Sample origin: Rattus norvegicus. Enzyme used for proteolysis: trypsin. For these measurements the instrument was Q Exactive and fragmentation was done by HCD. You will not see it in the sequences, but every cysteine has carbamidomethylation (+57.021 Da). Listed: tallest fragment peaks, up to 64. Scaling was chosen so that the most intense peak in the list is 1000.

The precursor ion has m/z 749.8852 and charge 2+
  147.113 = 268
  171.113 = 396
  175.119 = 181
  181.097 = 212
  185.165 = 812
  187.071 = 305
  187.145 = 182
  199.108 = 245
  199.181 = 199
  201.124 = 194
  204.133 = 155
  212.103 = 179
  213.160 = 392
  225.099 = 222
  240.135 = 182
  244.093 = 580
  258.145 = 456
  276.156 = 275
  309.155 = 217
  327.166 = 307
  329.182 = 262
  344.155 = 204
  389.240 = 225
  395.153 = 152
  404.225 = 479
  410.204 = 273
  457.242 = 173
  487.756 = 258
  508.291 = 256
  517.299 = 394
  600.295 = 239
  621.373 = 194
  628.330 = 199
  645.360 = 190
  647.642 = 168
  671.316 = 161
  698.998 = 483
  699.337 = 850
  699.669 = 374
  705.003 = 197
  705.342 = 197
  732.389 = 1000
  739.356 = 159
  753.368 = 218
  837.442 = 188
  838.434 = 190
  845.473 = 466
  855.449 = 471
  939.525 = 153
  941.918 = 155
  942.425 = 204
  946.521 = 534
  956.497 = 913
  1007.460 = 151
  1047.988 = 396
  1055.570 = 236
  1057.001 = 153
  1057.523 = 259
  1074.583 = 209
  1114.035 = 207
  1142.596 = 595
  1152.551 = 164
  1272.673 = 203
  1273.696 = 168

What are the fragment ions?
147.113 (y1 +K), 204.133 (y2 +G), 600.295 (y5 +CHV), 855.449 (y8 +GVV), 956.497 (y9 +T), 1055.570 (y10 +V), 1142.596 (y11 +S), 187.071 (b2 +GE), 244.093 (b3 +G), 240.135 (internal GLS-H2O), 258.145 (internal GLS)

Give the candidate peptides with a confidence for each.
GEGLSVTGVVCHVGK
Match confidence: 99%

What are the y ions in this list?
y1, y2, y5, y8, y9, y10 and y11.

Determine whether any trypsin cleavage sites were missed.
No.

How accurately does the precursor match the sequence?
The m/z should be 749.8878 in theory, so the error is -3.4 ppm.

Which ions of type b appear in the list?
b2 and b3.